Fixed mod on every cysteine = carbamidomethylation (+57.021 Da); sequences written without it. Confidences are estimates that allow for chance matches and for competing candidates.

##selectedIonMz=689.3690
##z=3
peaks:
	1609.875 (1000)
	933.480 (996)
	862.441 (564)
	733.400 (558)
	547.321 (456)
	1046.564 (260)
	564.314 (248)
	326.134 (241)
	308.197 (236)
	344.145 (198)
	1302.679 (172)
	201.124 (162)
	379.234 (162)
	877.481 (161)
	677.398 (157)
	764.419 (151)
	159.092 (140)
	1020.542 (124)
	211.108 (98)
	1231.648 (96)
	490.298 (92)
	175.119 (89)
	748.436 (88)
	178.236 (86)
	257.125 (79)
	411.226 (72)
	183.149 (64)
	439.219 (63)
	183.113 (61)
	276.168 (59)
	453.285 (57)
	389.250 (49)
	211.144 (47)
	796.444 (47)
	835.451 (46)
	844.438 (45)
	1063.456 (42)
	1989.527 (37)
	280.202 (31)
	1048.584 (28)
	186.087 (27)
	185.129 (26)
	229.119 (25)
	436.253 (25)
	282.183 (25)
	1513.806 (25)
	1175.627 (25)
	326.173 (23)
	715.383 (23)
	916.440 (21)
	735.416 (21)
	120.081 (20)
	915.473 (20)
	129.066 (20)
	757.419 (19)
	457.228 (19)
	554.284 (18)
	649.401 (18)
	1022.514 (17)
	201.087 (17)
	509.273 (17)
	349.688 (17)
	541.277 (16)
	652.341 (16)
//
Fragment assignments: y1 +R at 175.119, y2 +T at 276.168, y3 +L at 389.250, y4 +T at 490.298, y5 +G at 547.321, y6 +W at 733.400, y7 +E at 862.441, y8 +A at 933.480, y9 +L at 1046.564, y11 +GQ at 1231.648, y12 +A at 1302.679, y15 +PPI at 1609.875, b2 +EV at 229.119, b3 +D at 344.145, b4 +L at 457.228, b5 +P at 554.284, b7 +PI at 764.419, b8 +A at 835.451, b10 +GQ at 1020.542, y6-H2O at 715.383, y7-H2O at 844.438, y8-H2O at 915.473, y15-H2O^2+ at 796.444, b2-H2O at 211.108, b3-H2O at 326.134, b4-H2O at 439.219, a2 at 201.124, int(AG) at 129.066, int(LP-CO) at 183.149, int(IA) at 185.129, int(GQ) at 186.087, int(AE) at 201.087, int(LP) at 211.144, int(AGQ) at 257.125, int(PIA) at 282.183, int(LPP) at 308.197, int(DLP) at 326.173, int(PPIA) at 379.234, int(PPIAG) at 436.253, int(PPIAGQ) at 564.314, immonium W at 159.092
Suggested sequence: EVDLPPIAGQLAEWGTLTR
ID confidence: 0.99
Calculated monoisotopic mass: 2065.0844 Da; Measured neutral mass: 2065.085 Da

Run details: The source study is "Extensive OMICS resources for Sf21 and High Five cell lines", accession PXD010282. Species in the dataset: Spodoptera frugiperda and Trichoplusia ni. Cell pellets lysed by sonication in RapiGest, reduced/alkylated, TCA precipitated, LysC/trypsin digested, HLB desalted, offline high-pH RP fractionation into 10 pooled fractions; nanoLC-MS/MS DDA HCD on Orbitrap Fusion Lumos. Digestion was done with trypsin. Fragment peaks have been charge-reduced to 1+ wherever their charge could be determined.